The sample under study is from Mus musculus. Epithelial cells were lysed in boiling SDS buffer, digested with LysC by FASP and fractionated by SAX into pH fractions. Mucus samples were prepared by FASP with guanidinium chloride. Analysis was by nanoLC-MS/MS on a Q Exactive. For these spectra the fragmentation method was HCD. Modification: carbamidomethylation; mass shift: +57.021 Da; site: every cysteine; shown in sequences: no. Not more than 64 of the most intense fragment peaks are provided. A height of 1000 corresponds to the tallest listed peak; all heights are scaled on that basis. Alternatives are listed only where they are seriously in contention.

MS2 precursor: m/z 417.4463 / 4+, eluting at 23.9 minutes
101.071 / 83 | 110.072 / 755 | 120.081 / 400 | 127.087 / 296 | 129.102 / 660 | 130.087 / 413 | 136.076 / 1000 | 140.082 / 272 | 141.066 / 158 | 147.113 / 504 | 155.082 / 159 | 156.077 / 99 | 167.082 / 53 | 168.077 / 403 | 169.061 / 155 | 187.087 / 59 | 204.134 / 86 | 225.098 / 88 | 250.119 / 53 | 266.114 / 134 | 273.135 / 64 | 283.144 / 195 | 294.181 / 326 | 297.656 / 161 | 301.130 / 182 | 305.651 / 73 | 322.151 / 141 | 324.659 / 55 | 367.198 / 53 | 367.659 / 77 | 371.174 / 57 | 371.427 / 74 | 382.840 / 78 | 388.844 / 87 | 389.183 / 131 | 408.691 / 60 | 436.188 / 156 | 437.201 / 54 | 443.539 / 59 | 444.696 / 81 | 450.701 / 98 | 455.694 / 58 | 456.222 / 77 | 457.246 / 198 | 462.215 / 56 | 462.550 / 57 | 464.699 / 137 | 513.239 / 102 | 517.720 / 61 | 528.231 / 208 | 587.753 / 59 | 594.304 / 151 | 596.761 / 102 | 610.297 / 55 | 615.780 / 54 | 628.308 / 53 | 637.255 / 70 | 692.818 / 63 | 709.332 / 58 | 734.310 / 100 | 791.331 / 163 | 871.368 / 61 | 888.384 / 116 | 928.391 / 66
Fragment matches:
| m/z | ion |
|---|---|
| 147.113 | y1 +K |
| 294.181 | y2 +F |
| 457.246 | y3 +Y |
| 594.304 | y4 +H |
| 297.656 | y4++ |
| 709.332 | y5 +N(deam) |
| 615.780 | y9++ |
| 692.818 | y11++ +GP |
| 462.215 | y11+++ |
| 371.174 | y12++++ +P |
| 129.102 | y1-H2O |
| 130.087 | y1-NH3 |
| 168.077 | b2-H2O |
| 169.061 | b2-NH3 |
| 266.114 | b3-NH3 |
| 322.151 | b4-H2O |
| 389.183 | b8-H2O++ |
| 528.231 | b10-H2O++ |
| 596.761 | b11-H2O++ |
| 101.071 | a1 |
| 127.087 | internal GP-CO |
| 155.082 | internal GP |
| 273.135 | internal HY-CO |
| 301.130 | internal HY |
| 456.222 | internal PSRD |
| 610.297 | internal PGPSRD |
| 734.310 | internal PSRDYN(deam) |
| 110.072 | imm. H |
| 120.081 | imm. F |
| 136.076 | imm. Y |
| 371.427 | y12++++ isotope |
| 462.550 | y11+++ isotope |
Sequence: QGPGPSRDYN(deam)HYFK
Conf.: 98%
Chemical formula: C75H103N21O23; Theoretical neutral mass: 1665.7536 Da; Error: +1.5 ppm; Source protein: Keratin, type I cytoskeletal 19 (Krt19, P19001); Position in protein: 122-135; Protein's organism: Mus musculus